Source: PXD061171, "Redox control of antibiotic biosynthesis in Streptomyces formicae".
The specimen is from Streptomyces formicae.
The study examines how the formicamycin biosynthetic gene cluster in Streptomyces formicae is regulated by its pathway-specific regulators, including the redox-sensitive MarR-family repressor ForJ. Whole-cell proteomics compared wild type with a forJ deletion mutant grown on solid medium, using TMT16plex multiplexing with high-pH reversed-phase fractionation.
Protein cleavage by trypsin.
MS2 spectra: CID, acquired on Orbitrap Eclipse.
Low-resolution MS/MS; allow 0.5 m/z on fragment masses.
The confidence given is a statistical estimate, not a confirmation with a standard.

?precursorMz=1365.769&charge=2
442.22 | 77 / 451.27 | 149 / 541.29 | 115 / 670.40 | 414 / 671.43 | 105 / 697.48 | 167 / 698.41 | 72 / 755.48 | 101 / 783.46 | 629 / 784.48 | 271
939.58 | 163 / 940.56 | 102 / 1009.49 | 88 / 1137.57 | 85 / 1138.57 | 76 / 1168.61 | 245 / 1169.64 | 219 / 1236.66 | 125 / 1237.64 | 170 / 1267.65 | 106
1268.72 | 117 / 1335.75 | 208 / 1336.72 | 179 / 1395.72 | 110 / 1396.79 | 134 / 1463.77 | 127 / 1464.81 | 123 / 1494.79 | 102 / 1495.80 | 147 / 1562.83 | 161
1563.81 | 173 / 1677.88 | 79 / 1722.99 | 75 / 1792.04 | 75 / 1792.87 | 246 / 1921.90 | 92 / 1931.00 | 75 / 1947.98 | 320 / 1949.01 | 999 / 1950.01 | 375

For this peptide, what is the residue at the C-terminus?
K (lysine).

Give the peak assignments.
442.22 b1
451.27 y1
541.29 b2
670.40 b3
671.43 b3 13C
697.48 y3
755.48 a4
783.46 b4
784.48 b4 13C
939.58 y5
940.56 y5 13C
1009.49 b6
1137.57 b7
1138.57 b7 13C
1168.61 y7
1169.64 y7 13C
1236.66 b8
1267.65 y8
1335.75 b9
1336.72 b9 13C
1395.72 y9
1463.77 b10
1464.81 b10 13C
1494.79 y10
1562.83 b11
1563.81 b11 13C
1792.04 b13
1931.00 y14-NH3
1947.98 y14

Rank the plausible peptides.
{"(+304.21)-HVEIPEQVVQVNDEIFVK(+304.21)": 0.99}

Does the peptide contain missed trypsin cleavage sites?
Missed cleavages: none.

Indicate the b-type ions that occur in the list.
b1, b2, b3, b4, b6, b7, b8, b9, b10, b11 and b13.